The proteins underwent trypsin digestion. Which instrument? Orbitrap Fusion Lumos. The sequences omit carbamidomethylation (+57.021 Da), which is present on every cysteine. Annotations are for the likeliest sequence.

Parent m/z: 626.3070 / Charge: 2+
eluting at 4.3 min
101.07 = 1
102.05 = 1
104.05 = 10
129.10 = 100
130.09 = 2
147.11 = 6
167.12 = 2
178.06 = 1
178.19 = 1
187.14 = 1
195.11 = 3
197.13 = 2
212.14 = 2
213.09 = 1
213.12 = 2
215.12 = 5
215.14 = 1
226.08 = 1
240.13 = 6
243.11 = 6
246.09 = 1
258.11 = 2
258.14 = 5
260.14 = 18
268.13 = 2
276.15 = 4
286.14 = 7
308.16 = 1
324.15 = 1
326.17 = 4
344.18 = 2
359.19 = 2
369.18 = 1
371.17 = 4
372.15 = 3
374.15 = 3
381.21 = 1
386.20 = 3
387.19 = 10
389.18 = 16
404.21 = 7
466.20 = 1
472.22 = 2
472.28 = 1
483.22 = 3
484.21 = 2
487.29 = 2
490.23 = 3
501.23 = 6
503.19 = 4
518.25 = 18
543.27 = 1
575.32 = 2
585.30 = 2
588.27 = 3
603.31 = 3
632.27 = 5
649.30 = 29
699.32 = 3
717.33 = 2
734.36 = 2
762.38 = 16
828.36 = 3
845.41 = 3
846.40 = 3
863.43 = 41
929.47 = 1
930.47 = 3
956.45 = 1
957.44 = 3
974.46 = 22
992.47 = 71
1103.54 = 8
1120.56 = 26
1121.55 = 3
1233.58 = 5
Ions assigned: 147.11 y1 +K | 276.15 y2 +E | 404.21 y3 +Q | 518.25 y4 +N | 649.30 y5 +M | 762.38 y6 +I | 863.43 y7 +T | 992.47 y8 +E | 1120.56 y9 +K | 260.14 b2 +MK | 389.18 b3 +E | 490.23 b4 +T | 603.31 b5 +I | 734.36 b6 +M | 129.10 y1-H2O | 130.09 y1-NH3 | 258.14 y2-H2O | 386.20 y3-H2O | 387.19 y3-NH3 | 501.23 y4-NH3 | 632.27 y5-NH3 | 845.41 y7-H2O | 846.40 y7-NH3 | 974.46 y8-H2O | 1103.54 y9-NH3 | 243.11 b2-NH3 | 371.17 b3-H2O | 472.22 b4-H2O | 585.30 b5-H2O | 717.33 b6-NH3 | 575.32 a5 | 187.14 int(TI-CO) | 197.13 int(TI-H2O) | 215.14 int(TI) | 246.09 int(MN) | 258.11 int(QE) | 326.17 int(ETI-H2O) | 344.18 int(ETI) | 372.15 int(NQE) | 374.15 int(MNQ) | 503.19 int(MNQE) | 101.07 immonium Q | 102.05 immonium E | 104.05 immonium M
Match: MKETIMNQEK - 99%
Theoretical neutral mass: 1250.5999 Da
Share of listed intensity explained: 87%
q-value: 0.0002
Neutral mass: 1250.599 Da